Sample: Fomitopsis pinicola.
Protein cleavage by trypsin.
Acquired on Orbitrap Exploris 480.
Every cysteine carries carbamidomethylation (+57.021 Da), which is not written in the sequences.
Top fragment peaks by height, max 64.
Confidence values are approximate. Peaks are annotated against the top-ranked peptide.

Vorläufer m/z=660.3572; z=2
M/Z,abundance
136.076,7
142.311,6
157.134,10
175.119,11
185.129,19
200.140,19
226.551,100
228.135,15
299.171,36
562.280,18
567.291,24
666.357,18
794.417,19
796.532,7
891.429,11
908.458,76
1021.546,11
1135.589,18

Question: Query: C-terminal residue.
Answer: R, arginine.

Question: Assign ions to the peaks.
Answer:
  175.119 y1
  567.291 y4
  666.357 y5
  794.417 y6
  908.458 y7
  1021.546 y8
  1135.589 y9
  185.129 b2
  299.171 b3
  891.429 y7-NH3
  157.134 a2
  200.140 NI-CO internal
  228.135 NI internal
  136.076 Imm-Y

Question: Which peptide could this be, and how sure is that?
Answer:
1. LANINQVYTQR (near certain)

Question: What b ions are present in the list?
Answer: b2 and b3.